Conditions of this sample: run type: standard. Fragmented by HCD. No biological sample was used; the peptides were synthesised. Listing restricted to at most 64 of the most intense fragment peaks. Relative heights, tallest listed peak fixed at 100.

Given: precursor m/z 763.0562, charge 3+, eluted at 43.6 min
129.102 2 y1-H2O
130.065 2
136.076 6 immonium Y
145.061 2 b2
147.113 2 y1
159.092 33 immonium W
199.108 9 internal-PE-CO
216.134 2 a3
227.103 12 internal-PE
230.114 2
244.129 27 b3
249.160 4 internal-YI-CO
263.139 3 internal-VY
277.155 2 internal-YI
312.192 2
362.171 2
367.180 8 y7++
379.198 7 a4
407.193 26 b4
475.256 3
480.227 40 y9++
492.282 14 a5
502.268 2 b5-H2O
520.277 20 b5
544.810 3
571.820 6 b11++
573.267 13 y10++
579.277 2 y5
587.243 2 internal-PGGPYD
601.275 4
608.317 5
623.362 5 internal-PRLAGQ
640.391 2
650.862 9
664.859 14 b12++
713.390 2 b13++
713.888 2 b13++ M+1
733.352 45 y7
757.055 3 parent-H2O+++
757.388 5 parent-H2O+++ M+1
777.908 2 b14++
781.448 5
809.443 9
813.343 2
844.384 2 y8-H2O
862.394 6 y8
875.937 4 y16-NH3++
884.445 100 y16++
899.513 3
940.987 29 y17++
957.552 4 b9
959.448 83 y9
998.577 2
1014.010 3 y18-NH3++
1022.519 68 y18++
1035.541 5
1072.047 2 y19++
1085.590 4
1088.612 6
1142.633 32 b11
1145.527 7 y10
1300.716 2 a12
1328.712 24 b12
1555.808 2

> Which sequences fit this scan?
SGVYIPRLAGQWPEPGGPYDK - near certain

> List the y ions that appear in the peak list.
y1, y5, y7, y8, y9, y10, y16, y17, y18 and y19.

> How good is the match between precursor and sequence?
Since the calculated m/z is 763.0550, the error works out to +1.5 ppm.